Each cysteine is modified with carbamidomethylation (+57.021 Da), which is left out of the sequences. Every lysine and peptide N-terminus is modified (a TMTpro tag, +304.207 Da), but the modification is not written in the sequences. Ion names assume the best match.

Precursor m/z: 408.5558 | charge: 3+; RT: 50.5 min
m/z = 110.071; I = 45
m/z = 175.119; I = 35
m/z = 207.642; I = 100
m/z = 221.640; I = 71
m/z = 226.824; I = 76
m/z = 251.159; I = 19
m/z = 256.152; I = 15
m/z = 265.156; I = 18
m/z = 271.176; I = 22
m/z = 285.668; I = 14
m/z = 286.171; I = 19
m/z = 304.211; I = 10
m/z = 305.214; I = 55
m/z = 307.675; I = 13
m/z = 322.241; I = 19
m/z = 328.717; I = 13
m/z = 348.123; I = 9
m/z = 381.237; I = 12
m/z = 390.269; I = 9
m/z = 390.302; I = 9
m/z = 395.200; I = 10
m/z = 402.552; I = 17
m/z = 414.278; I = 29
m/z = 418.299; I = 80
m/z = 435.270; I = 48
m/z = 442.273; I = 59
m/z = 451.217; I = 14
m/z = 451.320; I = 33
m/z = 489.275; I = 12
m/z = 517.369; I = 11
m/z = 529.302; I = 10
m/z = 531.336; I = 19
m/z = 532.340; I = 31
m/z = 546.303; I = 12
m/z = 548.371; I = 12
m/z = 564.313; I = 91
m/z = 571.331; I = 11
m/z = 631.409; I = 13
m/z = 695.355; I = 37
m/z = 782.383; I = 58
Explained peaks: 110.071 H immonium | 175.119 y1 | 221.640 b1^2+ | 256.152 b2-18^2+ | 265.156 b2^2+ | 271.176 y2-17 | 305.214 tag ion | 348.123 internal-SME | 395.200 b4^2+ | 402.552 precursor-18^3+ | 414.278 a1 | 435.270 y3 | 442.273 b1 | 529.302 b2 | 546.303 y4-18 | 564.313 y4 | 695.355 y5 | 782.383 y6
Top candidate: HSMEFLR (confident, 99%)
Formula: C48[13C]7H87N13[15N]2O14S
Monoisotopic mass: 1222.6453 Da
Bond coverage: 5 of 6
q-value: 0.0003
Source protein: Asparagine--tRNA ligase (asnS, Q6MP15)
Protein positions: 164-170
Protein's organism: Bdellovibrio bacteriovorus
Measured neutral mass: 1222.646 Da
Order taken from the database: F5-L6

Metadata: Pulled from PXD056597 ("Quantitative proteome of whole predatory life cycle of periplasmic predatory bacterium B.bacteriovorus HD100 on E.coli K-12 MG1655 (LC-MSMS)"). Sample organism: Bdellovibrio bacteriovorus HD100. Conditions of this sample: strain: HD100 and K-12 MG1655; material: cell pellet; genotype: wild type; medium: Ca/HEPES buffer. Proteolytic enzyme: trypsin. MS instrument: Orbitrap Fusion Lumos.